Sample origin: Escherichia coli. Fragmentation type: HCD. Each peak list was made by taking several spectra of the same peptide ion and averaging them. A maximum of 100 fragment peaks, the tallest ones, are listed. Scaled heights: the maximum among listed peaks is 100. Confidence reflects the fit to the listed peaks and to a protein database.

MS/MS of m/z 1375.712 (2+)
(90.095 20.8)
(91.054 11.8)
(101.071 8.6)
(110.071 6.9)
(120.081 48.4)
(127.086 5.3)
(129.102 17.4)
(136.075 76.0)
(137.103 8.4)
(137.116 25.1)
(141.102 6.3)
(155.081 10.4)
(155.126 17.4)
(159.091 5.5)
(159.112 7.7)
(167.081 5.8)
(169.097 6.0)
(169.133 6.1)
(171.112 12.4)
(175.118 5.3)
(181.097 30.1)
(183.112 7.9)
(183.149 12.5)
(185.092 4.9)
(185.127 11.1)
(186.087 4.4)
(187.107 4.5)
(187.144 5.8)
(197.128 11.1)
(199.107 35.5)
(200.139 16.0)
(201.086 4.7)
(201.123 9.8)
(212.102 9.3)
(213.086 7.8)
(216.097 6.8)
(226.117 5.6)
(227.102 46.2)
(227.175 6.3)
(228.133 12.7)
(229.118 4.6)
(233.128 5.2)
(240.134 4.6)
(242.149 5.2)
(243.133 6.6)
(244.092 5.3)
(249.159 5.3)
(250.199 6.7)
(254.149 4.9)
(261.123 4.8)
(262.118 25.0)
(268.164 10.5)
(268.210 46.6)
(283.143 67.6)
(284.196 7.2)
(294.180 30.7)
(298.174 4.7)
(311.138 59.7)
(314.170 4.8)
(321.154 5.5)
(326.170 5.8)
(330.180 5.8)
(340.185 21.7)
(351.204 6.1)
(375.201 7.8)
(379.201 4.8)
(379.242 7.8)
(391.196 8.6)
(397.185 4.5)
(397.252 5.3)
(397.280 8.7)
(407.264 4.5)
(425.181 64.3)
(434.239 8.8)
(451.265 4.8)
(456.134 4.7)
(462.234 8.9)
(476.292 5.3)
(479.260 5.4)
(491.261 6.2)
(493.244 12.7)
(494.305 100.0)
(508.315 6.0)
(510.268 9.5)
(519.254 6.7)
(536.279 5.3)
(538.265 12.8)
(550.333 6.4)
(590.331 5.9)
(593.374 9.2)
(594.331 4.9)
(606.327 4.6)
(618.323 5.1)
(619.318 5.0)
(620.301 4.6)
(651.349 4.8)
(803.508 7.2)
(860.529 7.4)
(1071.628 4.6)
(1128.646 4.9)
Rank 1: YFNLPTILTTSF[+0.9840]ETGPNGPLVPELK[+0.9840] - 60% or something unlisted - 40%
Peak labels:
b2+: 311.138
b3+: 425.181
b4+: 538.265
a2+: 283.143
a3+: 397.185
a4+: 510.268
GPL internal: 268.164
VPE internal: 326.170
PEL internal: 340.185
FNL internal: 375.201
PLVP internal: 407.264
PNGPL internal: 479.260
immonium F: 120.081
immonium Y: 136.075